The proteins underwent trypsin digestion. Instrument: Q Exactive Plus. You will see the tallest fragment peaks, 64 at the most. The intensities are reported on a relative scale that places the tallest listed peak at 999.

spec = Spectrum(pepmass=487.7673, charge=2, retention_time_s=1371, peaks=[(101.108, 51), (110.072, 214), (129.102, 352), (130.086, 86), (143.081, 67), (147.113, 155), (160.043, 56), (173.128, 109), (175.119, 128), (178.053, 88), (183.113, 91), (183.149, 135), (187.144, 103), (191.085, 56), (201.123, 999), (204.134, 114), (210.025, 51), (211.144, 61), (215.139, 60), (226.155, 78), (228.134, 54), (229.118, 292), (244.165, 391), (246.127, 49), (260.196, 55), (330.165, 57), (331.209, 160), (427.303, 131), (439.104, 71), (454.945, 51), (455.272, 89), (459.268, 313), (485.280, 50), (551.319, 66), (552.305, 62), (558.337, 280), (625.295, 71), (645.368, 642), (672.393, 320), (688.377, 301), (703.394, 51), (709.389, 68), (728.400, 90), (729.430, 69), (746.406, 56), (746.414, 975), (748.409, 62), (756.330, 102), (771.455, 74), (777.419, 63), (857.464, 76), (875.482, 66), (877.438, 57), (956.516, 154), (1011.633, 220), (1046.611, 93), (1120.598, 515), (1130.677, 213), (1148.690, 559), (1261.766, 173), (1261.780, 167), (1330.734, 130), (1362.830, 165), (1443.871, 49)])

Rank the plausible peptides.
DLTSVQGVR [99%]

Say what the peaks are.
ion	m/z
y1	175.119
a2	201.123
b2	229.118
b3	330.165
y3	331.209
y4	459.268
y5	558.337
y6	645.368
y7-H2O	728.400
y7	746.414

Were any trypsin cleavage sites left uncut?
No site was missed.

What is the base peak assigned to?
The ion at m/z 201.123 is a2, corresponding to the first 2 residues (DL), charge 1+, minus CO.

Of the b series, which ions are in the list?
b2 and b3.

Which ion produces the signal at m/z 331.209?
m/z 331.209 = y3; the last 3 residues (GVR), charge 1+.